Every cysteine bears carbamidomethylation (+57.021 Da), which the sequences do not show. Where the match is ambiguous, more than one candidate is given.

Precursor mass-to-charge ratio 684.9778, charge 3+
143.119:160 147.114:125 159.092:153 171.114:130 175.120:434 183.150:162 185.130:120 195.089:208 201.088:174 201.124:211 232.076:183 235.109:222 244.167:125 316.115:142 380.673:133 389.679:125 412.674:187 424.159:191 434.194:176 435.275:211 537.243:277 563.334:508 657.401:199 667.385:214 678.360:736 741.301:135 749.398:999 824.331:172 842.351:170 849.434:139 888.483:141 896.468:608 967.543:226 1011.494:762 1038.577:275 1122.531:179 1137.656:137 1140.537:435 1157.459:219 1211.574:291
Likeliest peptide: GHNDLM(ox)GTAEDFADQFLR
Match confidence: high
Formula: C87H129N25O31S | Calculated monoisotopic mass: 2051.9007 Da | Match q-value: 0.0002 | Protein: Surfeit locus protein 4 (SURF4, A0A9L0SKY1) | Precursor neutral mass: 2051.912 Da | Stretches of unproven order: G1-H2, N3-D4, M6-G7, F16-L17
Peak assignments: 175.120 = y1; 195.089 = b2; 201.088 = AE internal; 316.115 = AED internal; 412.674 = b8-H2O++; 424.159 = b4; 435.275 = y3; 537.243 = b5; 563.334 = y4; 678.360 = y5; 741.301 = b7; 749.398 = y6; 842.351 = b8; 896.468 = y7; 1011.494 = y8; 1122.531 = y9-H2O; 1140.537 = y9; 1157.459 = b11; 1211.574 = y10

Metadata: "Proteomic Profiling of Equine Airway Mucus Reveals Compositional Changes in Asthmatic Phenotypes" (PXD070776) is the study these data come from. The material is from Equus caballus. Sample conditions: material: airway mucus from bronchoalveolar lavage fluid; extract: Alcian Blue precipitated mucus pellet, FASP tryptic digest. The protease used was trypsin. Spectra were recorded on Q Exactive HF using HCD fragmentation.